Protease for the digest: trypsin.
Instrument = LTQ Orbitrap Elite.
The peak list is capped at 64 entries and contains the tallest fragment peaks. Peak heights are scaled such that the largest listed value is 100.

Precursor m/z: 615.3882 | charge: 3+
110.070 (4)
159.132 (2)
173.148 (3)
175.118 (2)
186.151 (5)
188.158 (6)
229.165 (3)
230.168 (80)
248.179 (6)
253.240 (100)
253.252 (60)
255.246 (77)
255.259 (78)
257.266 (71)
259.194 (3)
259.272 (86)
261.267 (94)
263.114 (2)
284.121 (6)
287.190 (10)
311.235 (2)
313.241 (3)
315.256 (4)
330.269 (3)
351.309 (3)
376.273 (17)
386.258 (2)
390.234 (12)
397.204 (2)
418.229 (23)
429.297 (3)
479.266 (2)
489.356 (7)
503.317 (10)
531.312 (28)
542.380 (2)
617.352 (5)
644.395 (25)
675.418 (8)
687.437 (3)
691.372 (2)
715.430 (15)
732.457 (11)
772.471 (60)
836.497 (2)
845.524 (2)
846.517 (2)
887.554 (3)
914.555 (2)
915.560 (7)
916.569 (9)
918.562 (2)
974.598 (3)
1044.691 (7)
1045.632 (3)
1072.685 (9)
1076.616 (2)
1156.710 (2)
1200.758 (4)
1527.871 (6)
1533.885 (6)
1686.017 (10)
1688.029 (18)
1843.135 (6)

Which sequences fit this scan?
(tmt)-GMIIAK(tmt)PGEIK(tmt) (99%)

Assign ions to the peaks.
ion	m/z
y1	376.273
y2	489.356
y4	675.418
y5	772.471
y7	1200.758
b1	287.190
b2	418.229
b3	531.312
b4	644.395
b5	715.430
b6	1072.685
a1	259.194
a2	390.234
a3	503.317
a5	687.437
a6	1044.691
int(PGE)	284.121
int(PGEI)	397.204
int(IAK(tmt))	542.380
cleaved tag	230.168

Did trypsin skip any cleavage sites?
No missed sites.

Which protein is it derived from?
Elongation factor Tu, mitochondrial (MGAL_10B052720, A0A8B6EGY0), residues 331 to 341.

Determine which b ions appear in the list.
b1, b2, b3, b4, b5 and b6.